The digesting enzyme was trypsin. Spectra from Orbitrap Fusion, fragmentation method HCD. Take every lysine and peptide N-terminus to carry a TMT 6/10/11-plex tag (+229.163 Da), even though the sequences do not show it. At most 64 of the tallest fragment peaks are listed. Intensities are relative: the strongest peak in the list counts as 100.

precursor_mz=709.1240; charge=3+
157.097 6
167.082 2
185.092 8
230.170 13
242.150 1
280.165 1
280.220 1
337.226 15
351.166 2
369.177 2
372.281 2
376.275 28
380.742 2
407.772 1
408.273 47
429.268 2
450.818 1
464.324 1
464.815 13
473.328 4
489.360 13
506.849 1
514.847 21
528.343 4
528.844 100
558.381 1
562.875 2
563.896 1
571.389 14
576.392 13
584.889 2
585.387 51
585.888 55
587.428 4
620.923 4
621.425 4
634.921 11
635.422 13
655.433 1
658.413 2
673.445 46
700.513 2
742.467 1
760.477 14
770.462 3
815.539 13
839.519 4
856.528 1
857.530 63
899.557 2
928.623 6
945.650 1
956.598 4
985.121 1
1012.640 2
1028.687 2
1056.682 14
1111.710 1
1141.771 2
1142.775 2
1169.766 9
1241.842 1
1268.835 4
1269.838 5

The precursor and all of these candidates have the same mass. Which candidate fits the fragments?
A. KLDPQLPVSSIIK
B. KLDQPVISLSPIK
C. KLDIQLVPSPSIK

Candidate C.

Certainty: near certain
Assignments:
ion	m/z
b5 2+	528.844
y6	857.530
b6 2+ isotope	585.888
b6 2+	585.387
b3 2+	408.273
y4	673.445
y1	376.275
y4 2+	337.226
y5	760.477
b5	1056.682
y3	576.392
tag ion	230.170
b7 2+ isotope	635.422
b3	815.539
b4 2+	464.815
y2	489.360
b7 2+	634.921
b6	1169.766
internal-PS	185.092
b4	928.623
internal-PS-CO	157.097
b7 isotope	1269.838
y7	956.598
b7	1268.835
b1	587.428
y6-H2O	839.519
a6 isotope	1142.775
a6	1141.771
a5	1028.687
internal-PS-H2O	167.082
y6 2+	429.268
y5 2+	380.742
b2	700.513
internal-PSPS	369.177
y5-H2O	742.467
internal-IQ	242.150
y3-H2O	558.381
y4-H2O	655.433